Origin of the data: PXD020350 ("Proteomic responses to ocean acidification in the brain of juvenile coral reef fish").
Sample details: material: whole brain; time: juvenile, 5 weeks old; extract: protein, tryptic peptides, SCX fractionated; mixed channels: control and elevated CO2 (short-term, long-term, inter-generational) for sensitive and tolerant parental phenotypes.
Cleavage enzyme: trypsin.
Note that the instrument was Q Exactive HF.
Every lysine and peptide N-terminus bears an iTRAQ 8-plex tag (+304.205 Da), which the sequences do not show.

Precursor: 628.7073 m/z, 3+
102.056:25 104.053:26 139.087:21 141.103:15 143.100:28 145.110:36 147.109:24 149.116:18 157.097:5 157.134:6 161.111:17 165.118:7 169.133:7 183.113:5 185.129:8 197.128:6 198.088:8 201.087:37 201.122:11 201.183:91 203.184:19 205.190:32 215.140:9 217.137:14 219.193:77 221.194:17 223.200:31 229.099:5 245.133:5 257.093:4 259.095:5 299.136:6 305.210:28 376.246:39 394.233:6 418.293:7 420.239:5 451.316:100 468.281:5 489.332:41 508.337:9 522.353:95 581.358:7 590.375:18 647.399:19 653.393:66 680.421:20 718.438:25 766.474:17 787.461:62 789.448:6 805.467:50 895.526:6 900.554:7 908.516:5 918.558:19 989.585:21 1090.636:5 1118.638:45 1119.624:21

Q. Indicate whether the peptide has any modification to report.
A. No, none to report.

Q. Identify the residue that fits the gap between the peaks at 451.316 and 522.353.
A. Taking the difference yields 71.037, in agreement with alanine (A), residue mass 71.037.

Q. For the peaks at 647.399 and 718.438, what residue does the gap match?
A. The gap equals 71.039 and corresponds to alanine (A), which has a residue mass of 71.037.

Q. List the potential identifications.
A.
* AITGASLAEIMAK (confidence 0.99)

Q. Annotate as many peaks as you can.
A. 451.316 (y_1); 522.353 (y_2); 653.393 (y_3); 766.474 (y_4); 895.526 (y_5); 376.246 (b_1); 489.332 (b_2); 590.375 (b_3); 647.399 (b_4); 718.438 (b_5); 805.467 (b_6); 918.558 (b_7); 989.585 (b_8); 1118.638 (b_9); 787.461 (b_6-18); 900.554 (b_7-18); 1090.636 (a_9); 157.134 (internal LA-28); 183.113 (internal SL-18); 185.129 (internal LA); 197.128 (internal IT-18); 201.087 (internal AE); 201.122 (internal SL); 215.140 (internal IT); 217.137 (internal IM-28); 245.133 (internal IM); 102.056 (immonium E); 104.053 (immonium M); 305.210 (intact tag)

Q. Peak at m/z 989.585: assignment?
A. At m/z 989.585 the ion is b_8, which denotes the first 8 residues (AITGASLA), charge 1+.

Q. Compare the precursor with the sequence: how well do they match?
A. The calculated m/z comes out at 628.7077, for an error of -0.6 ppm.

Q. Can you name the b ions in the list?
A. b1, b2, b3, b4, b5, b6, b7, b8 and b9.